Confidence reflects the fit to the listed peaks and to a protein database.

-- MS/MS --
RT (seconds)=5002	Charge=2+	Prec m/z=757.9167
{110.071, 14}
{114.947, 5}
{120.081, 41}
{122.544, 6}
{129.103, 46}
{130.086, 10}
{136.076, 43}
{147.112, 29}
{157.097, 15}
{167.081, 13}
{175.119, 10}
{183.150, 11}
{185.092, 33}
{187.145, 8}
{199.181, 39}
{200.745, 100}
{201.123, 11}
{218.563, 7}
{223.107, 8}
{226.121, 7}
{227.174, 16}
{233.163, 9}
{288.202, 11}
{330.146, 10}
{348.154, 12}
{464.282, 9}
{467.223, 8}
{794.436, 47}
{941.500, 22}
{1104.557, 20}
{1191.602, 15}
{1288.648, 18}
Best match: ILPSYFSFAQLTK
Match probability: 0.99
Lower-ranked matches: none
Modified residues: none
Neutral mass: 1513.819 Da
Residues the ladder does not order: S7-T12
Labelled peaks: y1 147.112; y7 794.436; y8 941.500; y9 1104.557; y10 1191.602; y11 1288.648; b2 227.174; y1-H2O 129.103; y1-NH3 130.086; a2 199.181; int PS-CO 157.097; int PS-H2O 167.081; int PS 185.092; int PSY 348.154; immonium F 120.081; immonium Y 136.076

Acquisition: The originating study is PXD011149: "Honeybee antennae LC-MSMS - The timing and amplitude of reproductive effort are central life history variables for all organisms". The sample material stems from Apis mellifera. The study asks why honey bees selected for royal jelly production raise far more queens, focusing on sensory differences in nurse bees. Antennal proteomes of nurse bees from unselected Italian bees and royal jelly bees (3 colonies each) were compared by label-free quantification. Nurse bee antennae homogenized in liquid nitrogen, urea/thiourea/CHAPS lysis, trypsin digestion, high pH reversed-phase fractionation into 7 fractions; nano-LC-MS/MS on Q Exactive HF with EASY-nLC 1200; label-free quantification in PEAKS. Protease: trypsin.